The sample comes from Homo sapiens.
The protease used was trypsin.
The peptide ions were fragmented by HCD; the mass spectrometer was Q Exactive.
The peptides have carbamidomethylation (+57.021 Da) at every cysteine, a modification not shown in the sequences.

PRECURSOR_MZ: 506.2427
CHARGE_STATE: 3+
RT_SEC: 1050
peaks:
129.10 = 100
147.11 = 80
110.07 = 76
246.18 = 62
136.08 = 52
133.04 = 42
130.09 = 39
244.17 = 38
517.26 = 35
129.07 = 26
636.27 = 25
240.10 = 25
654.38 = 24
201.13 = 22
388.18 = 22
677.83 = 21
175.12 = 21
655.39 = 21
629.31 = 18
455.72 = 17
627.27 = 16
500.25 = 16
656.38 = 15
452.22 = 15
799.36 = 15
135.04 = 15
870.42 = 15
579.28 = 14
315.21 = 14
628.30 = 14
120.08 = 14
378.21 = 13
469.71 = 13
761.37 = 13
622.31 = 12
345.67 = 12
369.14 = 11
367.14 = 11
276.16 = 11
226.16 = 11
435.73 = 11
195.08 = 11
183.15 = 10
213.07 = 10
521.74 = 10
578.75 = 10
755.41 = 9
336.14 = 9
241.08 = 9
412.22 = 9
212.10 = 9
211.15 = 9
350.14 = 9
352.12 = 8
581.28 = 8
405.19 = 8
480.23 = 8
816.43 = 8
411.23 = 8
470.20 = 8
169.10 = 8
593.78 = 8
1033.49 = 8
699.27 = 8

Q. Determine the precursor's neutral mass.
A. 1515.706 Da, from (m/z − 1.00728) × 3.

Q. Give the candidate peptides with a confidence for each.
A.
  DGGHLTHGYMSDVK 99%

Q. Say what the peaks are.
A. y1 +K (147.11) | y2 +V (246.18) | y5 +MSD (579.28) | y7 +GY (799.36) | b4 (367.14) | b5 +L (480.23) | b6 +T (581.28) | b8^2 +HG (388.18) | b9^2 +Y (469.71) | b11^2 +MS (578.75) | b12^2 +D (636.27) | y1-H2O (129.10) | y1-NH3 (130.09) | b12-H2O^2 (627.27) | Imm-H (110.07) | Imm-Y (136.08)

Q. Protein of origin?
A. Serine hydroxymethyltransferase, mitochondrial (SHMT2, P34897), residues 168 to 181.